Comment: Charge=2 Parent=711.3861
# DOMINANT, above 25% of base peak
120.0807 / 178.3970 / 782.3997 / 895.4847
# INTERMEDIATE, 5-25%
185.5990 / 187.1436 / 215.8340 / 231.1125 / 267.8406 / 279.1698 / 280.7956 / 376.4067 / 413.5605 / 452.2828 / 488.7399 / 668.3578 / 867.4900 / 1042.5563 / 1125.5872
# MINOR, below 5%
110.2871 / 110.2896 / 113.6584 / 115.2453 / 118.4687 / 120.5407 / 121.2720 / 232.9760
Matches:
1. (+304.21)-FTDGGLFTLF [99%]
Share of listed intensity explained: 66%
Backbone bonds with an ion: 6 of 9
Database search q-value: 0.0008
Organism: Saccharomyces cerevisiae
Neutral mass: 1420.758 Da
Assignments: 782.3997 b5, 895.4847 b6, 120.0807 imm. F, 867.4900 a6, 1125.5872 b8-H2O, 452.2828 b1, 668.3578 b3, 1042.5563 b7, 279.1698 y2

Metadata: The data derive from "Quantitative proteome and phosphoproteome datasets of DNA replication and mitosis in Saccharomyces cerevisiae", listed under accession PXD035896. The material is from Saccharomyces cerevisiae. The sample: strain: W303; material: cells; genotype: wild type; medium: YEPD (yeast extract, peptone, glucose); method: TMT isobaric labelling. Enzyme: trypsin. The peptide ions were fragmented by HCD.